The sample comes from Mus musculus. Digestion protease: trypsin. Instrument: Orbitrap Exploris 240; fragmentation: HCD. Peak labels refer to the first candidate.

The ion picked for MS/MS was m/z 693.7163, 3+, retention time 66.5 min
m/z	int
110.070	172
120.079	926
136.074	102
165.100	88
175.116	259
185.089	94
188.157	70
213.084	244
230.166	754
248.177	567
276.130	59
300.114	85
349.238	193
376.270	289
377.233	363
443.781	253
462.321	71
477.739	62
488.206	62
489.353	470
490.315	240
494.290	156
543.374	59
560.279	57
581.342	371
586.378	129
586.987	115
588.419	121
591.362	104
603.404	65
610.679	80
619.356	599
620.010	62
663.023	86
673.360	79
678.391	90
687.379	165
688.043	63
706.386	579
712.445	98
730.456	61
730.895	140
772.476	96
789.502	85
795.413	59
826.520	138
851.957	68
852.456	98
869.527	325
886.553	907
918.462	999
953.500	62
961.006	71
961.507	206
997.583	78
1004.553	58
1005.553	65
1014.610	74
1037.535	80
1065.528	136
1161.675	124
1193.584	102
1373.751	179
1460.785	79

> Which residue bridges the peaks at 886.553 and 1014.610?
The gap equals 128.057 and corresponds to glutamine (Q), which has a residue mass of 128.059.

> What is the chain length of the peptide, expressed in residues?
It contains 14 residues.

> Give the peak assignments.
175.116 is y1, 603.404 is y3, 789.502 is y5, 886.553 is y6, 443.781 is y6++, 1014.610 is y7, 1161.675 is y8, 581.342 is y8++, 1373.751 is y10, 687.379 is y10++, 1460.785 is y11, 730.895 is y11++, 795.413 is y12++, 851.957 is y13++, 377.233 is b1, 490.315 is b2, 619.356 is b3, 706.386 is b4, 918.462 is b6, 1065.528 is b7, 1193.584 is b8, 586.378 is y3-NH3, 772.476 is y5-NH3, 869.527 is y6-NH3, 997.583 is y7-NH3, 349.238 is a1, 462.321 is a2, 591.362 is a3, 678.391 is a4, 1037.535 is a7, 688.043 is precursor-NH3+++, 185.089 is int. SP, 213.084 is int. PD, 276.130 is int. FQ, 300.114 is int. SPD, 488.206 is int. PDFQ, 712.445 is int. PSVAK(tmt), 120.079 is immonium F, 230.166 is tag ion, 852.456 is y13++ isotope

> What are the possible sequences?
(tmt)-FLESPDFQPSVAK(tmt)R
Conf.: 0.99

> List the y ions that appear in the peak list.
y1, y3, y5, y6, y7, y8, y10, y11, y12 and y13.